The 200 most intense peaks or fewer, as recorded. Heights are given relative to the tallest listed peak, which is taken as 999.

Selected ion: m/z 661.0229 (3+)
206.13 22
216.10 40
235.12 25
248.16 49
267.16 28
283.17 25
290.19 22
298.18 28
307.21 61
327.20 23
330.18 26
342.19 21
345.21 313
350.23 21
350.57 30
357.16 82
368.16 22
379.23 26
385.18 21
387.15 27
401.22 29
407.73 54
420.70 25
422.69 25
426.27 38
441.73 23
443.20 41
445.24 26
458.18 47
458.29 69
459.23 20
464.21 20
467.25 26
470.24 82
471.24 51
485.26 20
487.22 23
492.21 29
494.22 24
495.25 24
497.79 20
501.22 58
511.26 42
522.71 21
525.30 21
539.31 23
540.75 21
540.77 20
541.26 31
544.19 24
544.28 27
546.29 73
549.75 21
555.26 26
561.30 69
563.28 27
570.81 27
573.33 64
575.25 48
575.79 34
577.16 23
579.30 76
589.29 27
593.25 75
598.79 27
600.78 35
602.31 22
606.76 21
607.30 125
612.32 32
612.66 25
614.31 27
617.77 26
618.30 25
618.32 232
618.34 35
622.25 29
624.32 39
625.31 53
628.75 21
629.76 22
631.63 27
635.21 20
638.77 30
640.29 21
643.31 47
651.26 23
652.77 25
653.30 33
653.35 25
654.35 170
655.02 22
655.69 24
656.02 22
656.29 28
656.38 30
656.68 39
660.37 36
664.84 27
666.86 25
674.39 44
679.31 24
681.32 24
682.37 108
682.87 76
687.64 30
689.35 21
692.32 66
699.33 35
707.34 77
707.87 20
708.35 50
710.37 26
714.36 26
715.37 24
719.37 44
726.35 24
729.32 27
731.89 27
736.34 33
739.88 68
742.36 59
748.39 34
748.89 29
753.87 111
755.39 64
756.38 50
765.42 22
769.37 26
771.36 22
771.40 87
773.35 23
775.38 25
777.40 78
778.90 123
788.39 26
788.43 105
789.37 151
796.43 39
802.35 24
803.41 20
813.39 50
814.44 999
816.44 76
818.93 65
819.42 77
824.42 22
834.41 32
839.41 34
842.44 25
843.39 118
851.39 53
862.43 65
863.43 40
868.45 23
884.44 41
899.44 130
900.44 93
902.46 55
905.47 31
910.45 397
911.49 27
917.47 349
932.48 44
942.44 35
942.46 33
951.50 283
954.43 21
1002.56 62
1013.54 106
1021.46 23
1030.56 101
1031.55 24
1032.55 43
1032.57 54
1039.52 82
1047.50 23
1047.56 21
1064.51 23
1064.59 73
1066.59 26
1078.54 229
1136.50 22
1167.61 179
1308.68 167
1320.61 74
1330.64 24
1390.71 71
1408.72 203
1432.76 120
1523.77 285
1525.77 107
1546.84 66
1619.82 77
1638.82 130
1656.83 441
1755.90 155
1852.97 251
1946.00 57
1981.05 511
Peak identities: {"248.16": "y2 +TK", "345.21": "y3 +P", "458.29": "y4 +L", "618.32": "y5 +C(+57.02)", "814.44": "y7 +PV", "407.73": "y7^2+", "951.50": "y8 +H", "1064.59": "y9 +I", "654.35": "y11^2+ +NE", "1408.72": "y12 +T", "1656.83": "y14 +TF", "1755.90": "y15 +V", "1852.97": "y16 +P", "426.27": "b4", "573.33": "b5 +F", "674.39": "b6 +T", "788.43": "b7 +N", "917.47": "b8 +E", "1030.56": "b9 +I", "1167.61": "b10 +H", "682.37": "b12^2+ +PV", "1523.77": "b13 +C(+57.02)", "818.93": "b14^2+ +L", "327.20": "y3-H2O", "796.43": "y7-H2O", "467.25": "y8-H2O^2+", "1047.56": "y9-NH3", "1390.71": "y12-H2O", "1638.82": "y14-H2O", "307.21": "b3-H2O", "656.38": "b6-H2O", "771.40": "b7-NH3", "1013.54": "b9-NH3", "575.79": "b10-NH3^2+", "624.32": "b11-NH3^2+", "753.87": "b13-NH3^2+", "1619.82": "b14-NH3", "1002.56": "a9", "655.02": "parent-H2O^3+", "1981.05": "parent", "216.10": "internal TN", "235.12": "internal HP", "298.18": "internal PVT", "357.16": "internal PVC(+57.02)", "445.24": "internal PVTF", "464.21": "internal TFTN", "494.22": "internal HPVC(+57.02)", "546.29": "internal PVTFT", "682.87": "b12^2+ 13C"}
Interpretation: KPVTFTNEIHPVC(+57.02)LPTK (99%)
Modifications: carbamidomethylation on C13
Molecular formula: C90H145N23O25S
Calculated mass: 1980.0503 Da
Mass error: -1.7 ppm
Share of listed intensity explained: 50%
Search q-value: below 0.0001
Observed mass: 1980.047 Da
Residues whose order the peaks leave open: P11-V12, T16-K17

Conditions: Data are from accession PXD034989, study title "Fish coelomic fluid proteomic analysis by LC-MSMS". Cleavage enzyme: trypsin. Data were collected on timsTOF Pro.